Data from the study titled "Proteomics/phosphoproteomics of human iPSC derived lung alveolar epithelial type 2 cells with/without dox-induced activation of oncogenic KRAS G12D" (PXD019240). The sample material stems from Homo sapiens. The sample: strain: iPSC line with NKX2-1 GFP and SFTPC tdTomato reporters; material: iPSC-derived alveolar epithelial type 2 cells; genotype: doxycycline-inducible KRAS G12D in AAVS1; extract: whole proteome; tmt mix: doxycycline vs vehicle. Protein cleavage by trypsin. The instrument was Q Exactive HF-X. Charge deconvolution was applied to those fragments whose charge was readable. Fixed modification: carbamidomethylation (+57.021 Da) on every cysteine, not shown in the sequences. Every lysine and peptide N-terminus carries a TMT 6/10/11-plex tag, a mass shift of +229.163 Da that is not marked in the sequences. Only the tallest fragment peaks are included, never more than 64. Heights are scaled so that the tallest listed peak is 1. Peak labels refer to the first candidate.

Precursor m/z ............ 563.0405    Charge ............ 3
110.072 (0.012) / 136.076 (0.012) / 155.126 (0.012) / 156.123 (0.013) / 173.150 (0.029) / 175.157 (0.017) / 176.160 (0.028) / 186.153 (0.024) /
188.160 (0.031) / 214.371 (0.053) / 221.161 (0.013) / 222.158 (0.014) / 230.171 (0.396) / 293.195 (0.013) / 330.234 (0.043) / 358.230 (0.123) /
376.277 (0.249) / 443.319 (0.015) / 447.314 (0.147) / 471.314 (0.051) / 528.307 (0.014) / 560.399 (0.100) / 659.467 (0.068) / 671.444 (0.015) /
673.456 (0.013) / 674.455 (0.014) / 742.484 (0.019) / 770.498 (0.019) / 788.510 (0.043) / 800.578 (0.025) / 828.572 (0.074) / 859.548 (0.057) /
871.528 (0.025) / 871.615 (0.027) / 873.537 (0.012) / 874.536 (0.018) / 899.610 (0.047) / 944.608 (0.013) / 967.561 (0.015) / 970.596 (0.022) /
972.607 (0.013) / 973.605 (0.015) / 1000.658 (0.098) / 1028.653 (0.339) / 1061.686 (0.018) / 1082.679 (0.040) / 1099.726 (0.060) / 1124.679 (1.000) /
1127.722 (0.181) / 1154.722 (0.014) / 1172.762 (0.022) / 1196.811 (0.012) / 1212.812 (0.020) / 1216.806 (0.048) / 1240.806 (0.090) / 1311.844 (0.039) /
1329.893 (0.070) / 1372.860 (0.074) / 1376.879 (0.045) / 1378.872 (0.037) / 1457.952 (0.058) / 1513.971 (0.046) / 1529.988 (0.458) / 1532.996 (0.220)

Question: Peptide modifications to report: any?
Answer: No, there is none to report.

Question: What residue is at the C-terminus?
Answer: Lysine (K)

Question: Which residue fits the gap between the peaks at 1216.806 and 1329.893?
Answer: The distance between the peaks is 113.087, which fits the residue mass of leucine or isoleucine (L/I), 113.084.

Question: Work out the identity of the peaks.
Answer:
376.277 → y_1
447.314 → y_2
560.399 → y_3
659.467 → y_4
330.234 → y_4²⁺
788.510 → y_5
859.548 → y_6
1216.806 → y_7
1329.893 → y_8
358.230 → b_1
471.314 → b_2
828.572 → b_3
899.610 → b_4
1028.653 → b_5
1127.722 → b_6
1240.806 → b_7
1311.844 → b_8
770.498 → y_5-H2O
443.319 → a_2
800.578 → a_3
871.615 → a_4
1000.658 → a_5
1099.726 → a_6
1212.812 → a_7
230.171 → whole tag

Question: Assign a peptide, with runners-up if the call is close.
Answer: QLKAEVIAK
Probability: 0.99

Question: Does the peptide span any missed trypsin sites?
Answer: Cleavage did not occur after K3; the total is 1.

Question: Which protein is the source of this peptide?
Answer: DNA mismatch repair protein Msh2 (MSH2, P43246), residues 910 to 918.

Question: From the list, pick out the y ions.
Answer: y1, y2, y3, y4, y5, y6, y7 and y8.